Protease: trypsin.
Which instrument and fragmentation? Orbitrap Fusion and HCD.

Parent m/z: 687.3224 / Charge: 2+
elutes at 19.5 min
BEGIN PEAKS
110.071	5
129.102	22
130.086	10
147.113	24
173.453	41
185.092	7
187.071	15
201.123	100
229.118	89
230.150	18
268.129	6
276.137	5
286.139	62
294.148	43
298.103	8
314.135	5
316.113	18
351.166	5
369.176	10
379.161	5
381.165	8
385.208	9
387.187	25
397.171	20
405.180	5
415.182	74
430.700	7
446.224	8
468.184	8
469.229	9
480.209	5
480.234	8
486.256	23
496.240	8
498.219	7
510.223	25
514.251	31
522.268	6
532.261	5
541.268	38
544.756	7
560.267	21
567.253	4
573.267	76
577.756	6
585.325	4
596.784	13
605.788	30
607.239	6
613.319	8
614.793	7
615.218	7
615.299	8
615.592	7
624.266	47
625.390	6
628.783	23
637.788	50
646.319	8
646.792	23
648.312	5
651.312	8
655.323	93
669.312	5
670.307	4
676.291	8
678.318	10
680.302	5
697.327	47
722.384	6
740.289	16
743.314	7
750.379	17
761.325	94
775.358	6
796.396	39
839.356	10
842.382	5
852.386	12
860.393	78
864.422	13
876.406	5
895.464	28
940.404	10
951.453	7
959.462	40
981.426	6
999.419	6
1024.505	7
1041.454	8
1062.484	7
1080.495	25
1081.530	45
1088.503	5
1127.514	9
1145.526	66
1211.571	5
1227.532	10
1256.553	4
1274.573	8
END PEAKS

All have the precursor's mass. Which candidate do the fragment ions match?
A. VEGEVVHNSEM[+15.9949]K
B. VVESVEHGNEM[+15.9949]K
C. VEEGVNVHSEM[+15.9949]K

VEGEVVHNSEM[+15.9949]K, labeled A.

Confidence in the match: 0.99
Peaks accounted for: 110.071 [Imm-H], 129.102 [y1-H2O], 130.086 [y1-NH3], 147.113 [y1], 187.071 [internal-EG], 201.123 [a2], 229.118 [b2], 230.150 [y2-CH4SO], 268.129 [b3-H2O], 276.137 [y2-H2O], 286.139 [b3], 294.148 [y2], 298.103 [internal-EGE-H2O], 316.113 [internal-EGE], 381.165 [y6(2+)], 385.208 [internal-GEVV], 387.187 [a4], 397.171 [b4-H2O], 405.180 [y3-H2O], 415.182 [b4], 430.700 [y7(2+)], 446.224 [y4-CH4SO], 468.184 [internal-HNSE], 480.234 [y8(2+)], 486.256 [a5], 496.240 [b5-H2O], 510.223 [y4], 514.251 [b5], 541.268 [y10-CH4SO(2+)], 544.756 [y9(2+)], 560.267 [y5-CH4SO], 573.267 [y10(2+)], 585.325 [a6], 605.788 [y11-CH4SO(2+)], 607.239 [y5-NH3], 613.319 [b6], 624.266 [y5], 628.783 [y11-H2O(2+)], 637.788 [y11(2+)], 655.323 [parent-CH4SO(2+)], 678.318 [parent-H2O(2+)], 697.327 [y6-CH4SO], 722.384 [a7], 743.314 [y6-H2O], 750.379 [b7], 761.325 [y6], 796.396 [y7-CH4SO], 842.382 [y7-H2O], 860.393 [y7], 864.422 [b8], 895.464 [y8-CH4SO], 951.453 [b9], 959.462 [y8], 1024.505 [y9-CH4SO], 1062.484 [b10-H2O], 1080.495 [b10], 1081.530 [y10-CH4SO], 1088.503 [y9], 1127.514 [y10-H2O], 1145.526 [y10], 1227.532 [b11], 1256.553 [y11-H2O], 1274.573 [y11]